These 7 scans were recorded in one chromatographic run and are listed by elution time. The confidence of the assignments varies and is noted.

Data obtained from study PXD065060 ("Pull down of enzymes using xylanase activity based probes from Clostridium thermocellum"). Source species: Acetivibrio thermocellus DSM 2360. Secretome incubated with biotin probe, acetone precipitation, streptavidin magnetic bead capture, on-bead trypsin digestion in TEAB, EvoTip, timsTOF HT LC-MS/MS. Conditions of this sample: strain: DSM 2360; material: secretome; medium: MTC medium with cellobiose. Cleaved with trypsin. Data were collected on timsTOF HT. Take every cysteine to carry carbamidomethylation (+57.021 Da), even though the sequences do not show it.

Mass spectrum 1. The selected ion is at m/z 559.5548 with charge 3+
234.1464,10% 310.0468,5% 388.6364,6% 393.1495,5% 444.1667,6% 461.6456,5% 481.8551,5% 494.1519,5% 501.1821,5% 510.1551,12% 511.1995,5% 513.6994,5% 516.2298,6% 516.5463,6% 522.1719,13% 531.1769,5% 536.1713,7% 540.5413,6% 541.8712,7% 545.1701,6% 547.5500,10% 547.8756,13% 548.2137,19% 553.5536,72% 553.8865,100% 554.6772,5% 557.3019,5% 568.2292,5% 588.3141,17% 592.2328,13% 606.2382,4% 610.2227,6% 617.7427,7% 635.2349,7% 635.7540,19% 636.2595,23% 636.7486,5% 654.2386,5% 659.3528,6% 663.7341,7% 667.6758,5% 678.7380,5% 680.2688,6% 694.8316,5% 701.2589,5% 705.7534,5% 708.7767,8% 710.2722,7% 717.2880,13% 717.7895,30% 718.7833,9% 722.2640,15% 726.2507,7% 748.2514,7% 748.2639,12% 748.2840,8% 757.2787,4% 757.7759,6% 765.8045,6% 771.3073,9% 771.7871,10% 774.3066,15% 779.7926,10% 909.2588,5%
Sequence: ENYSQDENAPWASK and a calcium ion in place of two protons (+37.947 Da), position not fixed by the fragments (prob. 90%)
Source protein: Beta-xylanase (Cthe_1838, A3DGI0)
Ions assigned:
234.1464,10%[y2] 310.0468,5%[n/a] 388.6364,6%[n/a] 393.1495,5%[n/a] 444.1667,6%[n/a] 461.6456,5%[n/a] 481.8551,5%[n/a] 494.1519,5%[n/a] 501.1821,5%[n/a] 510.1551,12%[n/a] 511.1995,5%[n/a] 513.6994,5%[n/a] 516.2298,6%[n/a] 516.5463,6%[n/a] 522.1719,13%[n/a] 531.1769,5%[n/a] 536.1713,7%[n/a] 540.5413,6%[n/a] 541.8712,7%[n/a] 545.1701,6%[n/a] 547.5500,10%[n/a] 547.8756,13%[n/a] 548.2137,19%[n/a] 553.5536,72%[prec-H2O 3+] 553.8865,100%[prec-NH3 3+] 554.6772,5%[n/a] 557.3019,5%[n/a] 568.2292,5%[n/a] 588.3141,17%[y5] 592.2328,13%[y10 2+] 606.2382,4%[n/a] 610.2227,6%[n/a] 617.7427,7%[n/a] 635.2349,7%[n/a] 635.7540,19%[y11 2+] 636.2595,23%[y11 2+ isotope] 636.7486,5%[n/a] 654.2386,5%[n/a] 659.3528,6%[y6] 663.7341,7%[n/a] 667.6758,5%[n/a] 678.7380,5%[n/a] 680.2688,6%[n/a] 694.8316,5%[n/a] 701.2589,5%[n/a] 705.7534,5%[n/a] 708.7767,8%[y12-NH3 2+] 710.2722,7%[n/a] 717.2880,13%[y12 2+] 717.7895,30%[n/a] 718.7833,9%[n/a] 722.2640,15%[n/a] 726.2507,7%[n/a] 748.2514,7%[n/a] 748.2639,12%[n/a] 748.2840,8%[n/a] 757.2787,4%[n/a] 757.7759,6%[n/a] 765.8045,6%[y13-NH3 2+] 771.3073,9%[n/a] 771.7871,10%[n/a] 774.3066,15%[y13 2+] 779.7926,10%[n/a] 909.2588,5%[n/a]

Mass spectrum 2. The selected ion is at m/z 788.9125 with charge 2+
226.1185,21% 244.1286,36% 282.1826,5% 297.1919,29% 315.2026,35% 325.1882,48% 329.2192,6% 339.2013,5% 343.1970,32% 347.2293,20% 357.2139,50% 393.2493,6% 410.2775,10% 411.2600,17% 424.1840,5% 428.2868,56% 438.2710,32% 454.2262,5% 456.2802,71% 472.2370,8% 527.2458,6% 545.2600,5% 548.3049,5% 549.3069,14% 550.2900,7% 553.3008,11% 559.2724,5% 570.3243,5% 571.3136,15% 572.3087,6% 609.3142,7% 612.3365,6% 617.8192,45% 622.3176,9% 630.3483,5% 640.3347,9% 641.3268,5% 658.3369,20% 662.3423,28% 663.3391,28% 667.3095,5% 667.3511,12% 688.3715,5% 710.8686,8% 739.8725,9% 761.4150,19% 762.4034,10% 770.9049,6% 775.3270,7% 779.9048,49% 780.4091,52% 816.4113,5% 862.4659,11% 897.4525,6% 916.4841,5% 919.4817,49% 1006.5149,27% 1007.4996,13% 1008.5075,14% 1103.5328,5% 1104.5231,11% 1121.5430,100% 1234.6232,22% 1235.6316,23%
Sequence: VGSVLN(deam)SGTVNNSSIK (prob. 85%)
Modified residues: deamidation on N6; Calculated monoisotopic mass: 1575.8104 Da; Source protein: Beta-xylanase (Cthe_0912, A3DDW7); Residues the ladder does not order: V1-G2, N12-S13, S14-K16
Ions assigned:
226.1185,21%[b3-H2O] 244.1286,36%[b3] 282.1826,5%[n/a] 297.1919,29%[n/a] 315.2026,35%[a4] 325.1882,48%[b4-H2O] 329.2192,6%[y3-H2O] 339.2013,5%[n/a] 343.1970,32%[b4] 347.2293,20%[y3] 357.2139,50%[int(GSVL)] 393.2493,6%[n/a] 410.2775,10%[n/a] 411.2600,17%[n/a] 424.1840,5%[n/a] 428.2868,56%[a5] 438.2710,32%[b5-H2O] 454.2262,5%[n/a] 456.2802,71%[b5] 472.2370,8%[n/a] 527.2458,6%[n/a] 545.2600,5%[n/a] 548.3049,5%[y5] 549.3069,14%[n/a] 550.2900,7%[n/a] 553.3008,11%[b6-H2O] 559.2724,5%[n/a] 570.3243,5%[n/a] 571.3136,15%[b6] 572.3087,6%[n/a] 609.3142,7%[n/a] 612.3365,6%[n/a] 617.8192,45%[y12 2+] 622.3176,9%[n/a] 630.3483,5%[a7] 640.3347,9%[b7-H2O] 641.3268,5%[n/a] 658.3369,20%[b7] 662.3423,28%[y6] 663.3391,28%[n/a] 667.3095,5%[n/a] 667.3511,12%[y13 2+] 688.3715,5%[n/a] 710.8686,8%[y14 2+] 739.8725,9%[n/a] 761.4150,19%[y7] 762.4034,10%[n/a] 770.9049,6%[n/a] 775.3270,7%[n/a] 779.9048,49%[prec-H2O 2+] 780.4091,52%[prec-NH3 2+] 816.4113,5%[b9] 862.4659,11%[y8] 897.4525,6%[n/a] 916.4841,5%[n/a] 919.4817,49%[y9] 1006.5149,27%[y10] 1007.4996,13%[n/a] 1008.5075,14%[n/a] 1103.5328,5%[y11-H2O] 1104.5231,11%[y11-NH3] 1121.5430,100%[y11] 1234.6232,22%[y12] 1235.6316,23%[y12 isotope]

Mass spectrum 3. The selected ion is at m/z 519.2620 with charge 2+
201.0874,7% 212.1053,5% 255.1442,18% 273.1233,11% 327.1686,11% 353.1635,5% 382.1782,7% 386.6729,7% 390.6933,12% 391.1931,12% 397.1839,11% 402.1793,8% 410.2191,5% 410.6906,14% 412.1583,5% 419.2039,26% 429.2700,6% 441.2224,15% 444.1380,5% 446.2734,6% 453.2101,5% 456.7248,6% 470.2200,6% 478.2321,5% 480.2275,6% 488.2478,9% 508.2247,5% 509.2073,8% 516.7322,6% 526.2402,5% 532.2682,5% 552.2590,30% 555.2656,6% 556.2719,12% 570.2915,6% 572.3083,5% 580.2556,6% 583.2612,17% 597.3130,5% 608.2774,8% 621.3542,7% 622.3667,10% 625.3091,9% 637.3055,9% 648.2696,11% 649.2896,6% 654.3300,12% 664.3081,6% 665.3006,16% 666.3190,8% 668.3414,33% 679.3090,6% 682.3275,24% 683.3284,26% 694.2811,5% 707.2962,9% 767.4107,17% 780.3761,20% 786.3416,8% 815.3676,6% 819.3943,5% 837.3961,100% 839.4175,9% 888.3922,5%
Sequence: TVGPNQWVH (prob. 99%)
Modified residues: none; Calculated monoisotopic mass: 1036.5090 Da; Source protein: Beta-xylanase (Cthe_0912, A3DDW7); Cleavage: one end was not made by the enzyme; Residues the ladder does not order: T1-V2, N5-Q6, V8-H9
Ions assigned:
201.0874,7%[n/a] 212.1053,5%[n/a] 255.1442,18%[y2] 273.1233,11%[n/a] 327.1686,11%[n/a] 353.1635,5%[n/a] 382.1782,7%[y6-NH3 2+] 386.6729,7%[n/a] 390.6933,12%[y6 2+] 391.1931,12%[y6 2+ isotope] 397.1839,11%[int(GPNQ)] 402.1793,8%[n/a] 410.2191,5%[n/a] 410.6906,14%[y7-NH3 2+] 412.1583,5%[n/a] 419.2039,26%[y7 2+] 429.2700,6%[n/a] 441.2224,15%[y3] 444.1380,5%[n/a] 446.2734,6%[n/a] 453.2101,5%[n/a] 456.7248,6%[n/a] 470.2200,6%[n/a] 478.2321,5%[n/a] 480.2275,6%[n/a] 488.2478,9%[n/a] 508.2247,5%[n/a] 509.2073,8%[n/a] 516.7322,6%[n/a] 526.2402,5%[int(PNQW)] 532.2682,5%[n/a] 552.2590,30%[y4-NH3] 555.2656,6%[n/a] 556.2719,12%[n/a] 570.2915,6%[n/a] 572.3083,5%[n/a] 580.2556,6%[n/a] 583.2612,17%[n/a] 597.3130,5%[n/a] 608.2774,8%[n/a] 621.3542,7%[n/a] 622.3667,10%[n/a] 625.3091,9%[int(PNQWV)] 637.3055,9%[n/a] 648.2696,11%[n/a] 649.2896,6%[n/a] 654.3300,12%[n/a] 664.3081,6%[n/a] 665.3006,16%[n/a] 666.3190,8%[n/a] 668.3414,33%[n/a] 679.3090,6%[n/a] 682.3275,24%[n/a] 683.3284,26%[y5] 694.2811,5%[n/a] 707.2962,9%[n/a] 767.4107,17%[n/a] 780.3761,20%[y6] 786.3416,8%[n/a] 815.3676,6%[n/a] 819.3943,5%[n/a] 837.3961,100%[y7] 839.4175,9%[n/a] 888.3922,5%[n/a]

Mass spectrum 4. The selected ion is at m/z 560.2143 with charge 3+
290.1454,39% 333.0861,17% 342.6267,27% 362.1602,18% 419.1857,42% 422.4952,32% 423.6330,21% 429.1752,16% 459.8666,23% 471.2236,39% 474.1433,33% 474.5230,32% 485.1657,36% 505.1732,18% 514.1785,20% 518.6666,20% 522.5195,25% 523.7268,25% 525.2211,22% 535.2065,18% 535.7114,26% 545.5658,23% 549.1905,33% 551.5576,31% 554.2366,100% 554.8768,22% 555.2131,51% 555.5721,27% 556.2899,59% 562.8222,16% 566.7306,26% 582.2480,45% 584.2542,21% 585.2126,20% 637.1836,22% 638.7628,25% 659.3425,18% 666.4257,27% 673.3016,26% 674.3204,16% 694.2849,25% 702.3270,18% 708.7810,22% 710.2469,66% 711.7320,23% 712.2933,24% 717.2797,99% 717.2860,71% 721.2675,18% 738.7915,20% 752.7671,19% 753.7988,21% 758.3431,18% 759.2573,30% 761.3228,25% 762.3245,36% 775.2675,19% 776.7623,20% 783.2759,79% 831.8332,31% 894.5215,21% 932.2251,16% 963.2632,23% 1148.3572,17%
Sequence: LFYNDYNEYEDR, carrying a calcium ion in place of two protons (+37.947 Da) at an undetermined site (prob. 40%)
Ions assigned:
290.1454,39%[y2] 333.0861,17%[n/a] 342.6267,27%[n/a] 362.1602,18%[n/a] 419.1857,42%[y3] 422.4952,32%[n/a] 423.6330,21%[y6-NH3 2+] 429.1752,16%[n/a] 459.8666,23%[n/a] 471.2236,39%[n/a] 474.1433,33%[n/a] 474.5230,32%[n/a] 485.1657,36%[n/a] 505.1732,18%[y7-NH3 2+] 514.1785,20%[n/a] 518.6666,20%[n/a] 522.5195,25%[y11 3+] 523.7268,25%[n/a] 525.2211,22%[n/a] 535.2065,18%[n/a] 535.7114,26%[n/a] 545.5658,23%[n/a] 549.1905,33%[n/a] 551.5576,31%[n/a] 554.2366,100%[n/a] 554.8768,22%[n/a] 555.2131,51%[n/a] 555.5721,27%[n/a] 556.2899,59%[n/a] 562.8222,16%[n/a] 566.7306,26%[n/a] 582.2480,45%[y4] 584.2542,21%[n/a] 585.2126,20%[n/a] 637.1836,22%[n/a] 638.7628,25%[n/a] 659.3425,18%[n/a] 666.4257,27%[n/a] 673.3016,26%[n/a] 674.3204,16%[n/a] 694.2849,25%[n/a] 702.3270,18%[n/a] 708.7810,22%[n/a] 710.2469,66%[n/a] 711.7320,23%[n/a] 712.2933,24%[n/a] 717.2797,99%[n/a] 717.2860,71%[n/a] 721.2675,18%[n/a] 738.7915,20%[n/a] 752.7671,19%[n/a] 753.7988,21%[n/a] 758.3431,18%[n/a] 759.2573,30%[n/a] 761.3228,25%[n/a] 762.3245,36%[n/a] 775.2675,19%[n/a] 776.7623,20%[n/a] 783.2759,79%[y11 2+] 831.8332,31%[n/a] 894.5215,21%[n/a] 932.2251,16%[n/a] 963.2632,23%[n/a] 1148.3572,17%[n/a]

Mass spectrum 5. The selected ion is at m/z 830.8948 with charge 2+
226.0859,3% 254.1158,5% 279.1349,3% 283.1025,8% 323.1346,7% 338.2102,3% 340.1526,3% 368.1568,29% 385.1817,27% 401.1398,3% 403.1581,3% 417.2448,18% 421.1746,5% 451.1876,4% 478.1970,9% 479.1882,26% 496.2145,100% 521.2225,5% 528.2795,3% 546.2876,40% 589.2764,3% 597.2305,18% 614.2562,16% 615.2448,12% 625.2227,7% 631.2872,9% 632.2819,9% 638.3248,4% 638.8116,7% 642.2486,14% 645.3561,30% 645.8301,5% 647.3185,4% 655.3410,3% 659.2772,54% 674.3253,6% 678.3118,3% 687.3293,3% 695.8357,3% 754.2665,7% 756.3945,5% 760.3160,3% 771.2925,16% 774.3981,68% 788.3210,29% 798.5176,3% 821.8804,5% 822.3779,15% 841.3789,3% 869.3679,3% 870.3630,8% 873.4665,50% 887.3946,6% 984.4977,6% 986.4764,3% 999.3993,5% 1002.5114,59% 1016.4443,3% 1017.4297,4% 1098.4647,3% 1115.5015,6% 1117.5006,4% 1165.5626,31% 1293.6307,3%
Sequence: VN(-nh3)GNQYEVEVEEIR (prob. 45%) / VNGN(-nh3)QYEVEVEEIR (prob. 25%)
Localization is not certain.
Ions assigned for the leading candidate:
226.0859,3%[n/a] 254.1158,5%[b3] 279.1349,3%[n/a] 283.1025,8%[n/a] 323.1346,7%[n/a] 338.2102,3%[n/a] 340.1526,3%[n/a] 368.1568,29%[b4] 385.1817,27%[n/a] 401.1398,3%[n/a] 403.1581,3%[int(QYE-H2O)] 417.2448,18%[y3] 421.1746,5%[int(QYE)] 451.1876,4%[n/a] 478.1970,9%[n/a] 479.1882,26%[b5-NH3] 496.2145,100%[b5] 521.2225,5%[int(YEVE)] 528.2795,3%[y4-H2O] 546.2876,40%[y4] 589.2764,3%[n/a] 597.2305,18%[n/a] 614.2562,16%[n/a] 615.2448,12%[n/a] 625.2227,7%[n/a] 631.2872,9%[a6] 632.2819,9%[n/a] 638.3248,4%[n/a] 638.8116,7%[y10-NH3 2+] 642.2486,14%[b6-NH3] 645.3561,30%[y5] 645.8301,5%[n/a] 647.3185,4%[y10 2+] 655.3410,3%[n/a] 659.2772,54%[b6] 674.3253,6%[n/a] 678.3118,3%[n/a] 687.3293,3%[n/a] 695.8357,3%[n/a] 754.2665,7%[n/a] 756.3945,5%[y6-H2O] 760.3160,3%[n/a] 771.2925,16%[b7-NH3] 774.3981,68%[y6] 788.3210,29%[b7] 798.5176,3%[n/a] 821.8804,5%[prec-H2O 2+] 822.3779,15%[prec-NH3 2+] 841.3789,3%[n/a] 869.3679,3%[n/a] 870.3630,8%[b8-NH3] 873.4665,50%[y7] 887.3946,6%[b8] 984.4977,6%[y8-H2O] 986.4764,3%[n/a] 999.3993,5%[b9-NH3] 1002.5114,59%[y8] 1016.4443,3%[n/a] 1017.4297,4%[n/a] 1098.4647,3%[b10-NH3] 1115.5015,6%[b10] 1117.5006,4%[n/a] 1165.5626,31%[y9] 1293.6307,3%[y10]

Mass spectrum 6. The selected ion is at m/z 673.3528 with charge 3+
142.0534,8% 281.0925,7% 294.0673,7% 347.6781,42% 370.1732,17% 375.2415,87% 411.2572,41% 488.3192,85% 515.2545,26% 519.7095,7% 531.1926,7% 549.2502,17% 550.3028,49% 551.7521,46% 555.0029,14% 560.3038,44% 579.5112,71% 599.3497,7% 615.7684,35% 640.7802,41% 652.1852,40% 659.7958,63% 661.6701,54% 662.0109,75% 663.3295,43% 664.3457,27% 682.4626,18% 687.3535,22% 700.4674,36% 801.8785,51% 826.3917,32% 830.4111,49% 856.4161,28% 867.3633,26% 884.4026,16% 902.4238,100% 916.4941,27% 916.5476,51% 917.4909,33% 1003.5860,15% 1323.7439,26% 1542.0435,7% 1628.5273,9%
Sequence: ADVDKN(deam)GSINSTDVLLLSR (prob. 75%)
Ions assigned:
142.0534,8%[n/a] 281.0925,7%[n/a] 294.0673,7%[n/a] 347.6781,42%[n/a] 370.1732,17%[n/a] 375.2415,87%[y3] 411.2572,41%[n/a] 488.3192,85%[y4] 515.2545,26%[n/a] 519.7095,7%[n/a] 531.1926,7%[n/a] 549.2502,17%[n/a] 550.3028,49%[y10-H2O 2+] 551.7521,46%[b11 2+] 555.0029,14%[n/a] 560.3038,44%[n/a] 579.5112,71%[n/a] 599.3497,7%[n/a] 615.7684,35%[n/a] 640.7802,41%[n/a] 652.1852,40%[n/a] 659.7958,63%[b13 2+] 661.6701,54%[n/a] 662.0109,75%[n/a] 663.3295,43%[n/a] 664.3457,27%[n/a] 682.4626,18%[y6-H2O] 687.3535,22%[n/a] 700.4674,36%[y6] 801.8785,51%[n/a] 826.3917,32%[n/a] 830.4111,49%[n/a] 856.4161,28%[n/a] 867.3633,26%[n/a] 884.4026,16%[b9-NH3] 902.4238,100%[n/a] 916.4941,27%[y17 2+] 916.5476,51%[y8] 917.4909,33%[n/a] 1003.5860,15%[y9] 1323.7439,26%[n/a] 1542.0435,7%[n/a] 1628.5273,9%[n/a]

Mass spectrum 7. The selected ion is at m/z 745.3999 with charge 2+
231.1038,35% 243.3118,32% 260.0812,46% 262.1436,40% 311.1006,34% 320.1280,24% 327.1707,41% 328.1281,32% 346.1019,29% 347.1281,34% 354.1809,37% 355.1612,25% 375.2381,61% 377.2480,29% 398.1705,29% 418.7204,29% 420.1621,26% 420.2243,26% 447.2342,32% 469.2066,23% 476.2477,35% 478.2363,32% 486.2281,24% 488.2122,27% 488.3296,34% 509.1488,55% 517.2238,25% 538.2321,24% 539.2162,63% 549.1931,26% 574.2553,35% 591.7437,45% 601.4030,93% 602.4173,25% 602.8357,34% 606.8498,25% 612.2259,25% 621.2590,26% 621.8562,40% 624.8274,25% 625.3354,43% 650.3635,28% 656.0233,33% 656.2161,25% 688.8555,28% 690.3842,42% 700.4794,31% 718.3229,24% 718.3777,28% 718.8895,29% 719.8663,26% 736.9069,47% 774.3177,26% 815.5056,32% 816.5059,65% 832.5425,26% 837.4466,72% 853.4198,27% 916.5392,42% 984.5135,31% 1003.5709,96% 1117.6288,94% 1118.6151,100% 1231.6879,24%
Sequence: NGSIN(deam)STDVLLLSR (prob. 45%) / N(deam)GSINSTDVLLLSR (prob. 35%) / NGSINSTDVLLLSR with an M+1 precursor (prob. 15%)
Source protein: Beta-xylanase (Cthe_0912, A3DDW7)
Ions assigned for the leading candidate:
231.1038,35%[n/a] 243.3118,32%[n/a] 260.0812,46%[n/a] 262.1436,40%[n/a] 311.1006,34%[n/a] 320.1280,24%[n/a] 327.1707,41%[n/a] 328.1281,32%[n/a] 346.1019,29%[n/a] 347.1281,34%[n/a] 354.1809,37%[b4-H2O] 355.1612,25%[b4-NH3] 375.2381,61%[y3] 377.2480,29%[n/a] 398.1705,29%[n/a] 418.7204,29%[n/a] 420.1621,26%[n/a] 420.2243,26%[n/a] 447.2342,32%[n/a] 469.2066,23%[b5-H2O] 476.2477,35%[n/a] 478.2363,32%[n/a] 486.2281,24%[n/a] 488.2122,27%[n/a] 488.3296,34%[y4] 509.1488,55%[n/a] 517.2238,25%[n/a] 538.2321,24%[n/a] 539.2162,63%[n/a] 549.1931,26%[n/a] 574.2553,35%[b6] 591.7437,45%[n/a] 601.4030,93%[y5] 602.4173,25%[n/a] 602.8357,34%[n/a] 606.8498,25%[n/a] 612.2259,25%[n/a] 621.2590,26%[n/a] 621.8562,40%[n/a] 624.8274,25%[n/a] 625.3354,43%[n/a] 650.3635,28%[n/a] 656.0233,33%[n/a] 656.2161,25%[n/a] 688.8555,28%[n/a] 690.3842,42%[n/a] 700.4794,31%[y6] 718.3229,24%[n/a] 718.3777,28%[n/a] 718.8895,29%[n/a] 719.8663,26%[n/a] 736.9069,47%[n/a] 774.3177,26%[n/a] 815.5056,32%[y7] 816.5059,65%[n/a] 832.5425,26%[n/a] 837.4466,72%[n/a] 853.4198,27%[n/a] 916.5392,42%[y8] 984.5135,31%[n/a] 1003.5709,96%[y9] 1117.6288,94%[n/a] 1118.6151,100%[y10] 1231.6879,24%[y11]